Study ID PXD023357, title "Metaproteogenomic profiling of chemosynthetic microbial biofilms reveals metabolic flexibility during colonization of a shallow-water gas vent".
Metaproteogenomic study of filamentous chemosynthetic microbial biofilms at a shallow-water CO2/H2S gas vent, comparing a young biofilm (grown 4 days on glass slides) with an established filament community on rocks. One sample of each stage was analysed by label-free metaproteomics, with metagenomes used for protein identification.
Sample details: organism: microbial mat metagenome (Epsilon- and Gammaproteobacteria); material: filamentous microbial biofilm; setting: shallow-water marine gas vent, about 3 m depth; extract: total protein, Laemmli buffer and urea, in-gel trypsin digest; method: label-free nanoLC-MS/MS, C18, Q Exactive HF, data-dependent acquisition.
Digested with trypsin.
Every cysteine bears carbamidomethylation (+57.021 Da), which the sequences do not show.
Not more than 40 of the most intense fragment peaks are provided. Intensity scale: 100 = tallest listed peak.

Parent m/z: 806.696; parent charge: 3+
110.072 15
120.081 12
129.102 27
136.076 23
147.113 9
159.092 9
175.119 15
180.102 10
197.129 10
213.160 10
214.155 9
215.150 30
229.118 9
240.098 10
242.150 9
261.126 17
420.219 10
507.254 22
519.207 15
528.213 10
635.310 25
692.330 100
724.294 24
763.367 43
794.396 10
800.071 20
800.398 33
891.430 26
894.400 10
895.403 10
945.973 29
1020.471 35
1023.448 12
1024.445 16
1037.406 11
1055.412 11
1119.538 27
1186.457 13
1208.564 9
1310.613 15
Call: LM(ox)YEGNPM(ox)SMIVEQAGGASSTGR
Reliability: confident
PTMs: oxidation on M2 and oxidation on M8
Elemental formula: C98H160N28O37S3
Calculated monoisotopic mass: 2417.0661 Da
Cleavages seen: 13 of 22
Order not fixed by the main ion series: L1-M2, Y3-N6, P7-S9, G17-A18, S20-G22
Assigned peaks: 136.08 -> imm. Y; 175.12 -> y1; 197.13 -> b2-CH4SO; 213.16 -> internal-IV; 229.12 -> internal-VE; 261.13 -> b2; 420.22 -> y4; 507.25 -> y5; 635.31 -> y7; 692.33 -> y8; 724.29 -> b6; 763.37 -> y9; 891.43 -> y10; 1020.47 -> y11; 1037.41 -> b9-H2O; 1055.41 -> b9; 1119.54 -> y12; 1186.46 -> b10